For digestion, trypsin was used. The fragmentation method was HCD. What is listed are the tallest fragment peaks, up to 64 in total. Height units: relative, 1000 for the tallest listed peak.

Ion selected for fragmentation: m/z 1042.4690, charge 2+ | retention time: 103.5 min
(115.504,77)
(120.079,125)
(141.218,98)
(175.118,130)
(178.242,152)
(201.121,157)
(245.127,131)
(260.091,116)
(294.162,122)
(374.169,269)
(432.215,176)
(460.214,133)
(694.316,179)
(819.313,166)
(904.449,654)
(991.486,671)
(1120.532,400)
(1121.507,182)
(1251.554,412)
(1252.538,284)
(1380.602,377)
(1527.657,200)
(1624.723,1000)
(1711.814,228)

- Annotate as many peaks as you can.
  175.12	y1 +R
694.32	y5
904.45	y7 +PL
991.49	y8 +S
1120.53	y9 +E
1251.55	y10 +M
1380.60	y11 +E
1527.66	y12 +F
1624.72	y13 +P
260.09	b3 +GSD
201.12	internal LS
245.13	internal PF
374.17	internal PFE
120.08	imm(F)

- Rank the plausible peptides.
  GSDLSPFEMESPLFEENR (confidence 99%)

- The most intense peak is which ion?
  m/z 1624.723 is assigned as y13, that is, the last 13 residues (PFEMESPLFEENR), charge 1+.

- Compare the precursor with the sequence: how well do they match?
  Using the theoretical m/z of 1042.4675, one obtains an error of +1.4 ppm.

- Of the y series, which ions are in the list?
  y1, y5, y7, y8, y9, y10, y11, y12 and y13.

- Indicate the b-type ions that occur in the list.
  b3.